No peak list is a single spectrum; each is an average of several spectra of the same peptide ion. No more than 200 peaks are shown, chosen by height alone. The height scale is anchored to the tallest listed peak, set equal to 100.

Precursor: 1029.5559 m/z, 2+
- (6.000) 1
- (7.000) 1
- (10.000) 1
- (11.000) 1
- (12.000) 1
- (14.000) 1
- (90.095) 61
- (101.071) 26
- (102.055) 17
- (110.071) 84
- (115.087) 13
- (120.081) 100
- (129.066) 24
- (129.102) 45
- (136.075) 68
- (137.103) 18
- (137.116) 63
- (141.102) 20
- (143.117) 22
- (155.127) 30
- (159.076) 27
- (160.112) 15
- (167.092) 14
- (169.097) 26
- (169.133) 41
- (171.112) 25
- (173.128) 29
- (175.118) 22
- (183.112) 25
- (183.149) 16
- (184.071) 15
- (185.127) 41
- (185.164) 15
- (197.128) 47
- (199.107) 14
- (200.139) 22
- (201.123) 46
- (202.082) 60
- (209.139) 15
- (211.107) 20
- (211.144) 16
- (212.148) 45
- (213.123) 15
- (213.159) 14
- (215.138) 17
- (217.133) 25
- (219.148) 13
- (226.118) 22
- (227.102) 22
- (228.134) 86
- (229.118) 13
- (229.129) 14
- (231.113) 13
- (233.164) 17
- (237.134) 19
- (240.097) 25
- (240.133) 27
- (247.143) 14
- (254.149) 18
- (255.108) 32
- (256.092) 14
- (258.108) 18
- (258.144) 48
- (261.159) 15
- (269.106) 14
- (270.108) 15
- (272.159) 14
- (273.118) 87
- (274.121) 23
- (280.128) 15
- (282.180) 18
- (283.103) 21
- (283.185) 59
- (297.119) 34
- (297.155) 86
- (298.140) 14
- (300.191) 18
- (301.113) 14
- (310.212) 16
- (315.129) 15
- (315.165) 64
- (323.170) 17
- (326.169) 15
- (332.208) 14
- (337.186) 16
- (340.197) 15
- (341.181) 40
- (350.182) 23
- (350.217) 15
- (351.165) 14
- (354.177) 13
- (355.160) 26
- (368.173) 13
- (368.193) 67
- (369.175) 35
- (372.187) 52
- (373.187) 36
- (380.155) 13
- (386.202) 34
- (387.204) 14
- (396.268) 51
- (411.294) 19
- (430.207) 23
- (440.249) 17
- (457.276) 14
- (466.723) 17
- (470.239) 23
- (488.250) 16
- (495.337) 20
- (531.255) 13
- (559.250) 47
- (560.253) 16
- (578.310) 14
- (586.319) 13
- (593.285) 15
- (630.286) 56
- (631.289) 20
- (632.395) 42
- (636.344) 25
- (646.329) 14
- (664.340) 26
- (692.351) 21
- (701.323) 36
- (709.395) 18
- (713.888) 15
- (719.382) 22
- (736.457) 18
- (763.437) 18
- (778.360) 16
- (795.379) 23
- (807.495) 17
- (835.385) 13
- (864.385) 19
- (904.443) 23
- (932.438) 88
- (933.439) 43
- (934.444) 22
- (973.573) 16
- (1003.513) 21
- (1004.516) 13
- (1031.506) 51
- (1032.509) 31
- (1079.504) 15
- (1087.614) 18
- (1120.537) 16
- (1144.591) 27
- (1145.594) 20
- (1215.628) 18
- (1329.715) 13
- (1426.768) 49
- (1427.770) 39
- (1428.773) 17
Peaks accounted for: {"120.08": "imm. F", "273.12": "internal NSA", "297.16": "b3-H2O", "228.13": "b2", "110.07": "imm. H", "368.19": "b4-H2O", "315.17": "b3", "137.12": "y1-H2O", "283.19": "y3", "372.19": "internal NSAV", "396.27": "y4", "1426.77": "y15", "258.14": "internal SAV", "212.15": "y2", "632.40": "y6", "1427.77": "y15 13C", "369.18": "b4-NH3", "386.20": "b4", "255.11": "internal NSA-H2O", "155.13": "y1", "240.13": "internal SAV-H2O", "101.07": "imm. Q", "274.12": "internal NSA 13C", "200.14": "a2", "211.11": "b2-NH3", "495.34": "y5", "1087.61": "y11", "763.44": "y7", "1428.77": "y15 13C2", "973.57": "y9", "713.89": "y15^2+", "350.22": "internal HVI", "578.31": "internal PLMHV", "387.20": "b4 13C", "298.14": "b3-NH3", "1329.72": "y14", "368.17": "internal MHV"}
Candidate sequences: {"LNSAVFPGGQGGPLMHVIAGK(+8.01)": "99%"}
Theoretical neutral mass: 2057.0972 Da | Bond coverage: 14 of 20 | Protein's organism: Escherichia coli | Residues whose order the peaks leave open: L1-N2, V5-F6, G8-Q10, P13-L14

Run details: Sample source (organism): Escherichia coli. Fragmentation mode: HCD.